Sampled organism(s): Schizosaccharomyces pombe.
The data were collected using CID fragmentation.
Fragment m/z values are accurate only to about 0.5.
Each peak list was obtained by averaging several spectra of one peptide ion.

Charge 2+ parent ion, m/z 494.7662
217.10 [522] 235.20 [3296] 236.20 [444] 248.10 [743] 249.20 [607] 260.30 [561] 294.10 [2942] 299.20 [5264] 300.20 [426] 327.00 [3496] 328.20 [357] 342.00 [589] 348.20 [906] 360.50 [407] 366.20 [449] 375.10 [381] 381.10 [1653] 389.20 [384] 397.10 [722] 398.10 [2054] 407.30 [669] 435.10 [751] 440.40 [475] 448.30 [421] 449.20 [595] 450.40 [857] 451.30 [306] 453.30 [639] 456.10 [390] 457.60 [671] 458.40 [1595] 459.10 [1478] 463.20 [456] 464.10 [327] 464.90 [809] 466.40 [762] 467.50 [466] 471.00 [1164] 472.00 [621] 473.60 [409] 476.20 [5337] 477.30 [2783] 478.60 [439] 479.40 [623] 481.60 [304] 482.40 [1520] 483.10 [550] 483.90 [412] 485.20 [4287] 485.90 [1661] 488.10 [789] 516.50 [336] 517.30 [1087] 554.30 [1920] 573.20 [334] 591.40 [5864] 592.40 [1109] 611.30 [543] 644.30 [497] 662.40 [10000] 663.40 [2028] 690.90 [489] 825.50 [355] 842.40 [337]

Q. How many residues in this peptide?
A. It contains 8 residues.

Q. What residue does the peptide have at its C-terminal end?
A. Lysine, written K.

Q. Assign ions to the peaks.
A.
mz,ion
260.30,y2
591.40,y5
662.40,y6
825.50,y7
327.00,b2
398.10,b3
842.40,b7
299.20,a2
485.90,precursor-H2O^2+
663.40,y6 M+1

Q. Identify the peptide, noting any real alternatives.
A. YYAPPHLK
Confidence: 99%
Competing matches: n/a